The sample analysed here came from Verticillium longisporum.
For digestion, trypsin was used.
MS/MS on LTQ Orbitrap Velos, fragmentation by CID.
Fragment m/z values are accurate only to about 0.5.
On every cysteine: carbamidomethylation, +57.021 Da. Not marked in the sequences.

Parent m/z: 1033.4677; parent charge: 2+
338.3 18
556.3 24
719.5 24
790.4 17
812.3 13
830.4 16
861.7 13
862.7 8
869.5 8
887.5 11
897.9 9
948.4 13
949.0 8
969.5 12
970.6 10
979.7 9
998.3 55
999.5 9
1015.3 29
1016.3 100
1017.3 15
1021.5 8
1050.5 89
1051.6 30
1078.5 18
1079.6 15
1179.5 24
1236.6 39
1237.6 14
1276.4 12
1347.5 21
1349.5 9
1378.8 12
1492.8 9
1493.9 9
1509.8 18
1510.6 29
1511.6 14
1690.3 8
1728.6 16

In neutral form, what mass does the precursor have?
2064.921 Da, i.e. (m/z − 1.00728) × 2.

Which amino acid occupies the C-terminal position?
Arginine, symbol R.

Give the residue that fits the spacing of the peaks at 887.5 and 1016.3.
The observed gap, 128.8, agrees with the residue mass of glutamate (E), 129.0.

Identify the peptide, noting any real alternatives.
1. AVTVGECLGEPYAYW[Dioxidation]YR, probability 90%

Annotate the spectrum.
338.3 y2, 556.3 y3, 719.5 y4, 790.4 y5, 1050.5 y7, 1179.5 y8, 1236.6 y9, 1349.5 y10, 1509.8 y11, 897.9 y14²⁺, 948.4 y15²⁺, 998.3 y16²⁺, 830.4 b8, 887.5 b9, 1016.3 b10, 1276.4 b12, 1347.5 b13, 1510.6 b14, 1728.6 b15, 812.3 b8-H2O, 869.5 b9-H2O, 1492.8 b14-H2O or y11-NH3, 1017.3 b10 iso1, 1051.6 y7 iso1, 1237.6 y9 iso1, 1511.6 b14 iso1

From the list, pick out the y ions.
y2, y3, y4, y5, y7, y8, y9, y10, y11, y14, y15 and y16.

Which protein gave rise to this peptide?
Peptidoglycan-N-acetylglucosamine deacetylase like protein (HYQ45_001952, A0A8I3AWS4), residues 226 to 242; the same sequence is also encoded elsewhere (other genes: 1).